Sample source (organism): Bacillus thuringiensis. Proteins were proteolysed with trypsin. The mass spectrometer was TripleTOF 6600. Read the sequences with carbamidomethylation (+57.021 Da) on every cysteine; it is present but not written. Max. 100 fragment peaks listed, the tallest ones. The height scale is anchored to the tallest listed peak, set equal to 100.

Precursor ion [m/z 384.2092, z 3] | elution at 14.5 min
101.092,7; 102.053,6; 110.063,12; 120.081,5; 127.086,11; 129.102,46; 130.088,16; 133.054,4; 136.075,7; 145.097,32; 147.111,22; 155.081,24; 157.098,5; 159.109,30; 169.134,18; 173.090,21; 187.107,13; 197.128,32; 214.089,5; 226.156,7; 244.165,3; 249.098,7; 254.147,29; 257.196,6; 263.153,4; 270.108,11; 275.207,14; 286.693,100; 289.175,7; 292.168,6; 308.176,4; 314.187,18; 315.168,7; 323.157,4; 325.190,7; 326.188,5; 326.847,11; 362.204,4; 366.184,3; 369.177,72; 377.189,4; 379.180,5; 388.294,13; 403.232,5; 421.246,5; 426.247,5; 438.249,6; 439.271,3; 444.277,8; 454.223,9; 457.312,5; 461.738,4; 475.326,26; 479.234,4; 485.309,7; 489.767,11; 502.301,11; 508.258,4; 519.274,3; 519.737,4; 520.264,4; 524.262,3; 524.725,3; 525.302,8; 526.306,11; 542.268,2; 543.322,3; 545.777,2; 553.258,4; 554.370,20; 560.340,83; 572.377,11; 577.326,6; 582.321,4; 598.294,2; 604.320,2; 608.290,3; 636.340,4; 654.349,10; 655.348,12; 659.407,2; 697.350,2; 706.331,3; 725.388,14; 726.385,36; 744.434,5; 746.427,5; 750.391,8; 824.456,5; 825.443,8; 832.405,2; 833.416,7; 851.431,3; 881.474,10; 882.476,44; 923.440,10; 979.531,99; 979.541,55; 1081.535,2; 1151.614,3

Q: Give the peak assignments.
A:
y(1)-H2O: 129.102
y(1)-NH3: 130.088
immonium Y: 136.075
a(2): 145.097
y(1): 147.111
b(2)-H2O: 155.081
b(2): 173.090
y(4)-H2O++: 254.147
y(2)-H2O: 257.196
y(4)++: 263.153
y(2): 275.207
y(9)+++: 326.847
y(3)-NH3: 421.246
y(9)++: 489.767
y(4): 525.302
y(5)-H2O: 636.340
y(5): 654.349
y(6): 725.388
y(7): 824.456
y(8): 881.474

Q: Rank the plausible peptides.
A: ATPGVAESYKK - secure